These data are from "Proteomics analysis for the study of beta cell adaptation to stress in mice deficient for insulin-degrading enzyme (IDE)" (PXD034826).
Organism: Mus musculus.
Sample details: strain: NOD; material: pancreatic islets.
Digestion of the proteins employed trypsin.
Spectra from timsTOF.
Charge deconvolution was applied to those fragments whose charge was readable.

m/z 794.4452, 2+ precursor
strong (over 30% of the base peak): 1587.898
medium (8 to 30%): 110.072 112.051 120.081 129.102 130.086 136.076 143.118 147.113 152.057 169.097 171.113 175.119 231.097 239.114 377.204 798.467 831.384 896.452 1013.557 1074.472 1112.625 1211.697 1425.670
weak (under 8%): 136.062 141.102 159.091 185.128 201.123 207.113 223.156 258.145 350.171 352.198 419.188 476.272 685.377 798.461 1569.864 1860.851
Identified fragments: y1 147.113; y3 377.204; y4 476.272; y6++ 352.198; b5 685.377; b6 798.461; b8 1013.557; b9 1112.625; b10 1211.697; y1-H2O 129.102; y1-NH3 130.086; y2-H2O 258.145; immonium F 120.081
Suggested sequence: [+57.0215]-RQPVFISQVVTEK
Match confidence: low
Could also be: none
Measured neutral mass: 1586.876 Da